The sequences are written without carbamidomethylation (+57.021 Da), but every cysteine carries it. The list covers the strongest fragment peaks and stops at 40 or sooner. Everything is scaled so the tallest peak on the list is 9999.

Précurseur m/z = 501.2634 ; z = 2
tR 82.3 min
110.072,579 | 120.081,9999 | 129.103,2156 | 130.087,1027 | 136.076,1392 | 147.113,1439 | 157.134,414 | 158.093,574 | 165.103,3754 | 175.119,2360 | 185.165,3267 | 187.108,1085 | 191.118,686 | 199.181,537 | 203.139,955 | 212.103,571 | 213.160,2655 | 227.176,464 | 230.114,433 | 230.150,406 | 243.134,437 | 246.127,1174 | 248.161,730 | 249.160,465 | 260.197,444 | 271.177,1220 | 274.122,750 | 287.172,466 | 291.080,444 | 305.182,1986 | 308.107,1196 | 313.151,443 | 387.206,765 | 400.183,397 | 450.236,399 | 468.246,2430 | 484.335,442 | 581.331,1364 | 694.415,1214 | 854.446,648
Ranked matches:
1. FCLLYGTK (0.99)
Formula: C47H72N10O12S
Precursor error: +7.0 ppm
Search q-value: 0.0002
Order not shown by the fragments: none
Annotation: 147.113: y1, 248.161: y2, 305.182: y3, 468.246: y4, 581.331: y5, 694.415: y6, 854.446: y7, 308.107: b2, 129.103: y1-H2O, 130.087: y1-NH3, 230.150: y2-H2O, 287.172: y3-H2O, 450.236: y4-H2O, 199.181: int(LL-CO), 227.176: int(LL), 246.127: int(CL-CO), 274.122: int(CL), 387.206: int(CLL), 120.081: immonium F, 136.076: immonium Y

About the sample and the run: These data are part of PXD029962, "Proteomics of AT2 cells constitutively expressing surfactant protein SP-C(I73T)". In terms of species, the sample is from Mus musculus. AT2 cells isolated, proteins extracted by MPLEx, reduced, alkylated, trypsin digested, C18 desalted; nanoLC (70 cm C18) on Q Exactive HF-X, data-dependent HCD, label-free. Sample details: strain: C57BL/6J; material: isolated lung alveolar type 2 cells; genotype: wild type (WT/CreERT). The proteins were cleaved with trypsin. The method of fragmentation was HCD.